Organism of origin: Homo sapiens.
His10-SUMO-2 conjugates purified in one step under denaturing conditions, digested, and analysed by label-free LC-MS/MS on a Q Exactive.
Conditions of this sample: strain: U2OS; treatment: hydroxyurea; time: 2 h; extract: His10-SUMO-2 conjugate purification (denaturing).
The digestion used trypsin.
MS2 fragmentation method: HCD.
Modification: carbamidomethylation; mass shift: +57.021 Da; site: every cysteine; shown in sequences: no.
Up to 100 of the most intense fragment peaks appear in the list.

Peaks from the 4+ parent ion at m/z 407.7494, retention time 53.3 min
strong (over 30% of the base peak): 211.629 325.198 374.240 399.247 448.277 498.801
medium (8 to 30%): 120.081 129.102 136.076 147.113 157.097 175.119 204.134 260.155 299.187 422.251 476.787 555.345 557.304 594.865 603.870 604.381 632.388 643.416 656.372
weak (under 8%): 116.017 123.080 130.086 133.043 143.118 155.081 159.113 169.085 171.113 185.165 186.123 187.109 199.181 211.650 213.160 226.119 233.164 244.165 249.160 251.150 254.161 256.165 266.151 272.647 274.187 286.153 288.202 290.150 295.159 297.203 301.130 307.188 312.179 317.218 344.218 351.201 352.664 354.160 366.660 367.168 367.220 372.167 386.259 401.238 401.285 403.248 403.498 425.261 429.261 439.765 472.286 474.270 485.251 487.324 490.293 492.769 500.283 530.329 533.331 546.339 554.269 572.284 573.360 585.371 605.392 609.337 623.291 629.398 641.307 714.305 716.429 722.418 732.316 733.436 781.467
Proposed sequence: RPAPPLTPGRLPSIR
Confidence: 99%
Also possible: none close
Modifications: none
Molecular formula: C73H126N24O18
Intensity explained: 48%
Source protein: DNA-directed RNA polymerase III subunit RPC4 (POLR3D, P05423)
Protein positions: 30-44
Protein's organism: Homo sapiens
Ion assignments: 155.081 int. PG | 175.119 y(1) | 211.629 b(4)^2+ | 251.150 b(5)-18^2+ | 254.161 b(2) | 260.155 b(5)^2+ | 266.151 int. PAP | 288.202 y(2) | 297.203 a(3) | 299.187 y(8)^3+ | 307.188 b(3)-18 | 325.198 b(3) | 367.220 b(7)^2+ | 403.248 precursor-18^4+ | 403.498 precursor-18^4+ isotope | 422.251 b(4) | 439.765 y(8)-17^2+ | 448.277 y(8)^2+ | 472.286 y(4) | 490.293 y(9)-17^2+ | 498.801 y(9)^2+ | 546.339 y(10)-18^2+ | 555.345 y(10)^2+ | 585.371 y(5) | 594.865 y(11)-18^2+ | 603.870 y(11)^2+ | 632.388 b(6) | 733.436 b(7) | 781.467 y(7)-17